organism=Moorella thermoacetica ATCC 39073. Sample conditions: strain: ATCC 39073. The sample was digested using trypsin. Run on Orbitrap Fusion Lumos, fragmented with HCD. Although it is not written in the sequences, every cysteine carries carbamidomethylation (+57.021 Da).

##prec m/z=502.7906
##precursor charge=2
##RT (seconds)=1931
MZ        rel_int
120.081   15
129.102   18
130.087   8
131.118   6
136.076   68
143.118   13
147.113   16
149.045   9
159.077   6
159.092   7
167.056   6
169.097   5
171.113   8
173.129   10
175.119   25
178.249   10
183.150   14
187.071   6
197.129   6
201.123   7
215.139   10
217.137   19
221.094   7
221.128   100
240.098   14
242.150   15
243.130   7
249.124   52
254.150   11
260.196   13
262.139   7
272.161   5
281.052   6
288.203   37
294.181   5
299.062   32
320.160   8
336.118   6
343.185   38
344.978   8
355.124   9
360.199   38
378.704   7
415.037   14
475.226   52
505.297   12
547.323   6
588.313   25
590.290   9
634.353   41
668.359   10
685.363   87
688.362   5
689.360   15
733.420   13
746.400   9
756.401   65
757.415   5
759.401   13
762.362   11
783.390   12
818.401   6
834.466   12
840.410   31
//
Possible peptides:
#1 GLTVSSTAIR: very likely
Calculated mass: 1003.5662 Da; Precursor mass error: +0.4 ppm; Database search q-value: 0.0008; Measured neutral mass: 1003.567 Da
Fragment matches:
mz,ion
634.353,y6
288.203,y2
175.119,y1
143.118,a2
733.420,y7
834.466,y8
254.150,b3-H2O
171.113,b2
547.323,y5
272.161,b3